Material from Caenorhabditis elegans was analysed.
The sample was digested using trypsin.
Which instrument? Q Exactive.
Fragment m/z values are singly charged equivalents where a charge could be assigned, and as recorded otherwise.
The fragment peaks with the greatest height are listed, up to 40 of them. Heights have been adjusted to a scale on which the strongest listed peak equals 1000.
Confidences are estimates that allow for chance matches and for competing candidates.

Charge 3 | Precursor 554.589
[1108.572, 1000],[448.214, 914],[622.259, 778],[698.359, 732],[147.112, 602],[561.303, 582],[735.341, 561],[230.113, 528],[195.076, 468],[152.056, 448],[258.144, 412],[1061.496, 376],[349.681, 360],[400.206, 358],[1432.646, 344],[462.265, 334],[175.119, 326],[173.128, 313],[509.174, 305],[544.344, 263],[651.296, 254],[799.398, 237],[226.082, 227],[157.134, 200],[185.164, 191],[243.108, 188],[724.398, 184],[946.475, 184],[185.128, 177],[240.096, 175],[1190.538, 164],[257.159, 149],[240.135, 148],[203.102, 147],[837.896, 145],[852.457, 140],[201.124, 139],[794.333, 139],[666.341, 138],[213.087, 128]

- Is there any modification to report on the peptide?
  None to report.

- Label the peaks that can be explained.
  175.119 y_1+ | 448.214 y_4+ | 561.303 y_5+ | 698.359 y_6+ | 349.681 y_6++ | 799.398 y_7+ | 400.206 y_7++ | 946.475 y_8+ | 1061.496 y_9+ | 1190.538 y_10+ | 1432.646 y_12+ | 230.113 b_2+ | 651.296 b_11++ | 213.087 b_2-NH3+ | 173.128 int IS-CO | 201.124 int IS | 240.135 int ISG-H2O | 243.108 int QN | 258.144 int ISG

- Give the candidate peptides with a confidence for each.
  TQNQEDFTHISGER
P(correct): 99%

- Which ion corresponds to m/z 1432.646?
  The ion y_12+ accounts for m/z 1432.646: the last 12 residues (NQEDFTHISGER), charge 1+.